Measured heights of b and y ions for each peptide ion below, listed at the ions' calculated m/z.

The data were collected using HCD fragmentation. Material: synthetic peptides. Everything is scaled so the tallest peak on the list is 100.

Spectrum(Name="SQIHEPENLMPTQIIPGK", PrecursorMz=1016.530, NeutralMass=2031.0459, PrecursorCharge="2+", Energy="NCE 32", mass_to_charge=[147.113, 204.134, 216.098, 301.187, 329.182, 414.271, 466.241, 524.757, 595.283, 692.336, 753.356, 809.898, 821.379, 852.443, 853.514, 935.422, 984.555, 1048.506, 1179.546, 1377.647, 1437.777, 1505.705, 1566.820, 1618.789, 1703.879, 1731.873], I=[10, 16, 10, 100, 2, 12, 23, 7, 41, 2, 2, 3, 2, 2, 11, 5, 2, 19, 51, 2, 15, 7, 2, 10, 2, 9], ion=["y1", "y2", "b2", "y3", "b3", "y4", "b4", "b9²⁺", "b5", "b6", "b13²⁺", "b14²⁺", "b7", "y15²⁺", "y8", "b8", "y9", "b9", "b10", "b12", "y13", "b13", "y14", "b14", "y15", "b15"])

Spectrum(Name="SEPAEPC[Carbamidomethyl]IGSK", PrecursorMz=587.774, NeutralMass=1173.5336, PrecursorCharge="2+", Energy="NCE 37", mass_to_charge=[147.113, 217.082, 234.145, 291.166, 314.135, 331.171, 385.172, 404.250, 479.737, 514.214, 564.281, 661.334, 790.376, 861.413, 958.466], I=[8, 16, 5, 15, 1, 2, 1, 16, 21, 1, 9, 100, 19, 30, 17], ion=["y1", "b2", "y2", "y3", "b3", "y6²⁺", "b4", "y4", "y9²⁺", "b5", "y5", "y6", "y7", "y8", "y9"])

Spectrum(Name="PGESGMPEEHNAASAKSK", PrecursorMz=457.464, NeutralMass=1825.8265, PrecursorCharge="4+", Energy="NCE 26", mass_to_charge=[147.113, 155.081, 234.145, 260.658, 284.124, 296.177, 305.167, 331.695, 348.181, 362.240, 371.156, 388.717, 423.546, 428.178, 433.277, 457.246, 467.226, 520.309, 521.767, 526.211, 559.218, 583.233, 586.289, 591.346, 618.751, 634.815, 654.270, 662.383, 700.335, 728.846, 772.362, 776.426, 785.313, 913.485, 1042.528, 1171.570], I=[1, 2, 4, 1, 11, 1, 1, 1, 1, 2, 2, 1, 51, 33, 2, 6, 1, 10, 7, 1, 10, 3, 10, 5, 4, 100, 1, 2, 1, 1, 3, 3, 1, 1, 1, 1], ion=["y1", "b2", "y2", "y5²⁺", "b3", "y6²⁺", "y9³⁺", "y7²⁺", "y10³⁺", "y3", "b4", "y8²⁺", "y12³⁺", "b5", "y4", "y9²⁺", "y13³⁺", "y5", "y10²⁺", "b10²⁺", "b6", "b11²⁺", "y11²⁺", "y6", "b12²⁺", "y12²⁺", "b13²⁺", "y7", "y13²⁺", "y14²⁺", "y15²⁺", "y8", "b8", "y9", "y10", "y11"])

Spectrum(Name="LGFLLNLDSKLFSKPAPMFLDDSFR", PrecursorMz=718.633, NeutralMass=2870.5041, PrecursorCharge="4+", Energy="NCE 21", mass_to_charge=[171.113, 175.119, 318.181, 376.682, 409.219, 431.265, 450.217, 524.246, 544.349, 564.263, 614.689, 639.273, 658.369, 662.677, 707.392, 712.356, 745.087, 752.357, 755.872, 776.728, 783.429, 814.423, 829.406, 852.117, 873.003, 899.426, 901.140, 920.147, 987.050, 1060.584], I=[18, 6, 29, 28, 7, 12, 22, 22, 7, 6, 13, 100, 12, 9, 37, 10, 32, 32, 9, 38, 9, 76, 23, 45, 11, 16, 46, 44, 45, 53], ion=["b2", "y1", "b3", "y6²⁺", "y3", "b4", "y7²⁺", "y4", "b5", "y9²⁺", "b17³⁺", "y5", "b18³⁺", "y17³⁺", "b19³⁺", "y12²⁺", "b20³⁺", "y6", "y13²⁺", "y20³⁺", "b21³⁺", "y21³⁺", "y14²⁺", "y22³⁺", "b16²⁺", "y7", "y23³⁺", "y24³⁺", "b18²⁺", "b19²⁺"])

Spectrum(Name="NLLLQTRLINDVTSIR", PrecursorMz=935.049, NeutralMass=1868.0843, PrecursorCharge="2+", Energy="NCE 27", mass_to_charge=[175.119, 228.134, 341.218, 375.235, 454.302, 459.256, 476.283, 575.351, 647.878, 690.378, 697.412, 804.421, 821.486, 917.505, 1030.589, 1294.748, 1393.816, 1494.864, 1694.980], I=[25, 8, 15, 5, 4, 5, 6, 100, 4, 6, 4, 8, 5, 9, 7, 90, 8, 6, 12], ion=["y1", "b2", "b3", "y3", "b4", "y8²⁺", "y4", "y5", "b11²⁺", "y6", "b12²⁺", "y7", "y14²⁺", "y8", "y9", "b11", "b12", "b13", "b15"])

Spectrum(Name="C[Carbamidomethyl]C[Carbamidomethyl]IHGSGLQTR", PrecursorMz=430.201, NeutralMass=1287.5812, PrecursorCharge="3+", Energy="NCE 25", mass_to_charge=[175.119, 202.616, 259.158, 276.167, 286.109, 314.620, 321.069, 358.136, 359.696, 386.647, 404.225, 428.225, 434.153, 443.189, 484.767, 517.309, 564.783, 571.212, 574.331, 628.233, 661.363, 715.265, 718.384, 772.286, 855.443, 885.371], I=[19, 7, 7, 38, 42, 18, 14, 14, 4, 15, 100, 53, 7, 4, 52, 18, 73, 8, 46, 3, 26, 2, 61, 16, 6, 4], ion=["y1", "y3²⁺", "y4²⁺", "y2", "b4²⁺", "b5²⁺", "b2", "b6²⁺", "y7²⁺", "b7²⁺", "y3", "y8²⁺", "b3", "b8²⁺", "y9²⁺", "y4", "y10²⁺", "b4", "y5", "b5", "y6", "b6", "y7", "b7", "y8", "b8"])

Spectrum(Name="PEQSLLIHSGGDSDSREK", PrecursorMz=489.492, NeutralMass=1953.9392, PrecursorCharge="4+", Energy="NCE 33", mass_to_charge=[147.113, 227.103, 260.148, 276.155, 317.661, 355.161, 361.177, 392.174, 418.691, 429.869, 432.257, 442.193, 447.202, 459.756, 467.564, 475.712, 503.272, 505.258, 519.228, 519.289, 531.783, 534.269, 555.277, 560.293, 576.955, 587.758, 603.618, 617.807, 634.315, 644.300, 668.361, 700.842, 718.836, 721.348, 757.384, 781.445, 800.900, 836.374, 893.396, 950.417, 1037.449, 1174.508], I=[17, 60, 96, 2, 7, 42, 54, 45, 6, 10, 7, 18, 8, 9, 10, 27, 7, 4, 60, 35, 2, 9, 24, 3, 3, 100, 4, 14, 19, 35, 27, 33, 7, 18, 12, 5, 28, 4, 6, 18, 30, 6], ion=["y1", "b2", "y4²⁺", "y2", "y5²⁺", "b3", "y6²⁺", "y11³⁺", "y7²⁺", "y12³⁺", "y3", "b4", "y8²⁺", "b8²⁺", "y13³⁺", "y9²⁺", "b9²⁺", "y14³⁺", "y10²⁺", "y4", "b10²⁺", "y15³⁺", "b5", "b11²⁺", "y16³⁺", "y11²⁺", "b17³⁺", "b12²⁺", "y5", "y12²⁺", "b6", "y13²⁺", "b14²⁺", "y6", "y14²⁺", "b7", "y15²⁺", "y7", "y8", "y9", "y10", "y11"])

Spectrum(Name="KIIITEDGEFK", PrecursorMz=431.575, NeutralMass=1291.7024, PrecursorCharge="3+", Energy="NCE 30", mass_to_charge=[147.113, 242.186, 294.181, 298.140, 355.270, 423.224, 468.354, 480.245, 569.402, 595.272, 724.315, 825.362], I=[80, 5, 87, 4, 70, 8, 46, 71, 5, 100, 46, 20], ion=["y1", "b2", "y2", "y5²⁺", "b3", "y3", "b4", "y4", "b5", "y5", "y6", "y7"])

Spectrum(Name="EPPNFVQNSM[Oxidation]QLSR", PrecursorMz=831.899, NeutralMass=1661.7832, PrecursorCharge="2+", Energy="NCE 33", mass_to_charge=[175.119, 227.103, 262.151, 324.155, 375.235, 438.198, 503.294, 539.769, 585.267, 650.329, 684.335, 718.851, 737.361, 767.378, 812.394, 851.404, 926.437, 979.463, 1078.531, 1225.599, 1339.642, 1436.695], I=[25, 20, 44, 5, 21, 2, 20, 1, 6, 10, 8, 13, 27, 50, 2, 52, 5, 100, 59, 19, 11, 36], ion=["y1", "b2", "y2", "b3", "y3", "b4", "y4", "y9²⁺", "b5", "y5", "b6", "y12²⁺", "y6", "y13²⁺", "b7", "y7", "b8", "y8", "y9", "y10", "y11", "y12"])

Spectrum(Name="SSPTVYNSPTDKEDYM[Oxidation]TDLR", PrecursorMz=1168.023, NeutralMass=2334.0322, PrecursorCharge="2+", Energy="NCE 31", mass_to_charge=[175.119, 288.203, 373.172, 403.230, 472.240, 504.278, 635.304, 651.313, 749.346, 793.854, 814.376, 836.378, 850.875, 929.403, 932.407, 981.941, 1058.446, 1080.991, 1124.507, 1149.506, 1186.541, 1301.568, 1402.615, 1406.643, 1499.668, 1521.670, 1586.700, 1684.734, 1700.743, 1863.807], I=[15, 100, 21, 7, 19, 6, 8, 5, 6, 7, 26, 8, 12, 11, 20, 9, 10, 43, 4, 3, 18, 5, 3, 3, 32, 8, 16, 2, 11, 10], ion=["y1", "y2", "b4", "y3", "b5", "y4", "b6", "y5", "b7", "y13²⁺", "y6", "b8", "y14²⁺", "y7", "y15²⁺", "y16²⁺", "y8", "y18²⁺", "y19²⁺", "b11", "y9", "y10", "y11", "b13", "y12", "b14", "y13", "b15", "y14", "y15"])

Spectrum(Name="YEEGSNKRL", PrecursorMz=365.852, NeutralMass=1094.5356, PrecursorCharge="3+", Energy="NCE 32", mass_to_charge=[132.102, 265.674, 288.203, 293.113, 309.190, 337.701, 402.222, 416.298, 466.743, 530.341, 617.373, 674.394, 803.437], I=[4, 8, 33, 7, 16, 46, 12, 42, 8, 38, 25, 100, 13], ion=["y1", "y4²⁺", "y2", "b2", "y5²⁺", "y6²⁺", "y7²⁺", "y3", "y8²⁺", "y4", "y5", "y6", "y7"])